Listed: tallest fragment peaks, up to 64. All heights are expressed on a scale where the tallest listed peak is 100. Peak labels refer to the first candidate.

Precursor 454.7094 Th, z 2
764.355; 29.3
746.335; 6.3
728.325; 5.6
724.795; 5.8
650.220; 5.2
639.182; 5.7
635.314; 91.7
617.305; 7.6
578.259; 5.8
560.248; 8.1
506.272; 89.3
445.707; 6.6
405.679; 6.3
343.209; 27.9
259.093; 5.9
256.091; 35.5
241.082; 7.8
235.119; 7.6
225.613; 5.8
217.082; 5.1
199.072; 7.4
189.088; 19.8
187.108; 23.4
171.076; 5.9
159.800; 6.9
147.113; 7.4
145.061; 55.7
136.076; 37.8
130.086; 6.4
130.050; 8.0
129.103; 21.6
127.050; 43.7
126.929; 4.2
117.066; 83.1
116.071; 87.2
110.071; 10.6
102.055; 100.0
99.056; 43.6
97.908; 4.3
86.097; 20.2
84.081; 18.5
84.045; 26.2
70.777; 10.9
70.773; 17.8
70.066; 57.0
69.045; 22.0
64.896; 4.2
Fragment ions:
116.071,y1
187.108,y2
343.209,y3
506.272,y4
635.314,y5
764.355,y6
145.061,b2
617.305,y5-H2O
127.050,b2-H2O
256.091,b3-H2O
117.066,a2
445.707,precursor-H2O^2
189.088,int(SE-CO)
199.072,int(SE-H2O)
217.082,int(SE)
241.082,int(EE-H2O)
259.093,int(EE)
578.259,int(EEYR)
70.066,imm(P)
84.045,imm(E-H2O)
102.055,imm(E)
136.076,imm(Y)
Best hit: GSEEYRAP, probability 0.99
Mods: none | Calculated mass: 907.4036 Da | Error: +0.8 ppm | Share of listed intensity explained: 76% | Backbone bonds with an ion: 6 of 7 | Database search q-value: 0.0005 | Protein match: Secretogranin-1 (CHGB, P05060) | Position in protein: 366-373 | Species: Homo sapiens | Observed mass: 907.404 Da | Termini: one end was not made by the enzyme | Residues whose order the peaks leave open: G1-S2

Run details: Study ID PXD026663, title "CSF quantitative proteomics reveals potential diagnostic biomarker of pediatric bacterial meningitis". In terms of species, the sample is from Homo sapiens. CSF 50 ul, RapigestSF denaturation, DTT reduction, IAM alkylation, overnight trypsin digestion, desalting; nanoLC (EASY-nLC 1000) Q Exactive Plus, 120 min gradient, DDA HCD. Sample details: material: cerebrospinal fluid. Proteolysis: trypsin. Processing: isotope clusters collapsed and converted to charge 1; other peaks left as measured.